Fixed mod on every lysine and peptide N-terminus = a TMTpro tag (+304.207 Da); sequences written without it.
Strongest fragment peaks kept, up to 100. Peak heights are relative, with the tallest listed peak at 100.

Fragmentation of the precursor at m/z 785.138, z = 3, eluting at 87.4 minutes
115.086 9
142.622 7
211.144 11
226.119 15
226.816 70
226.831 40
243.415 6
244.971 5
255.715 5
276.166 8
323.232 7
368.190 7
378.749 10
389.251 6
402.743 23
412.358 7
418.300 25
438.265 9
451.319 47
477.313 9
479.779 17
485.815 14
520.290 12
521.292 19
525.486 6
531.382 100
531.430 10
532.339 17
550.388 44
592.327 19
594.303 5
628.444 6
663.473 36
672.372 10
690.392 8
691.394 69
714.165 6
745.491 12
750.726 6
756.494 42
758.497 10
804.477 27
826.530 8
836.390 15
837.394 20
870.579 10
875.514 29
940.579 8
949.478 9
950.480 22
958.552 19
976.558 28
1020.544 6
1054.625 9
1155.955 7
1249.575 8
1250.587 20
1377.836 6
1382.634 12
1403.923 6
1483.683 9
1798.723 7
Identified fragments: 451.319 y1+, 550.388 y2+, 663.473 y3+, 826.530 y4+, 940.579 y5+, 1054.625 y6+, 1377.836 y9+, 521.292 b2+, 592.327 b3+, 691.394 b4+, 804.477 b5+, 875.514 b6+, 976.558 b7+, 958.552 b7-H2O+
Top candidate: TDAVIATPLLNNYLVK
Confidence: confident
Alternatives: n/a
Modifications: only the fixed ones; Theoretical neutral mass: 2352.3914 Da; Cleavages seen: 12 of 15; Protein: Polar amino acid transport system substrate-binding protein (Bd3573, Q6MHH1); Location: 181-196; Neutral mass: 2352.392 Da; Residues the ladder does not order: T1-D2, P8-L10
Probably co-isolated: LLPQITMGNELSNDMLTR [z=3] - 276.166 y2+, 389.251 y3+, 520.290 y4+, 531.382 b2+, 756.494 b4+, 836.390 y7+, 949.478 y8+, 1249.575 y11+

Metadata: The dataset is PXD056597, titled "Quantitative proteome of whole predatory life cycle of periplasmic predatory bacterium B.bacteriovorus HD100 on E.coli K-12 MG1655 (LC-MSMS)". This sample is of Bdellovibrio bacteriovorus HD100 origin. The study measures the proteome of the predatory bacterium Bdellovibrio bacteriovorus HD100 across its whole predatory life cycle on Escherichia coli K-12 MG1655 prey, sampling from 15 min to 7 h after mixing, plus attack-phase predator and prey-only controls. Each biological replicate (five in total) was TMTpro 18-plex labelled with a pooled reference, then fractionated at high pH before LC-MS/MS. The peptides come from proteins digested with trypsin. The instrument was Orbitrap Fusion Lumos.